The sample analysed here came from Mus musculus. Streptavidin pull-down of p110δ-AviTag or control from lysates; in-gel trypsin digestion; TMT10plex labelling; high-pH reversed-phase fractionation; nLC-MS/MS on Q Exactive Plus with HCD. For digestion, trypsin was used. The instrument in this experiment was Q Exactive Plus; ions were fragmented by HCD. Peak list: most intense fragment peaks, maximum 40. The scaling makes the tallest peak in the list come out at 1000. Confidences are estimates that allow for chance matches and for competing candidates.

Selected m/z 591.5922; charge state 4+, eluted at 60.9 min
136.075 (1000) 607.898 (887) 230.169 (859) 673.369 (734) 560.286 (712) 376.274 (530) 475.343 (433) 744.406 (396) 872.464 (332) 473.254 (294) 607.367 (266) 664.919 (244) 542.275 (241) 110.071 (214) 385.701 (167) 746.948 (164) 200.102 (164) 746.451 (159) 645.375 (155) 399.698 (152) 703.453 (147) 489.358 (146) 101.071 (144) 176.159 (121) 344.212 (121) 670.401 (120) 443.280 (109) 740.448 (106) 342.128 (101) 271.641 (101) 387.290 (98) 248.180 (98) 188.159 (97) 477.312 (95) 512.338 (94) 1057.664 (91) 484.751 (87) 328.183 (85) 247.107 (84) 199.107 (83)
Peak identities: y1 376.274, y2 475.343, y6^2 607.898, y7^2 664.919, y8^2 746.451, b1 344.212, b2 473.254, b3 560.286, b4 673.369, b5 744.406, b6 872.464, b3-18 542.275, a4 645.375, internal AQ 200.102, internal PK(tmt)LD(cam) 740.448, imm Q 101.071, imm Y 136.075, whole tag 230.169, y8^2 M+1 746.948
Leading candidate: (tmt)-NESLAQYNPK(tmt)LD(cam)VK(tmt) - 0.55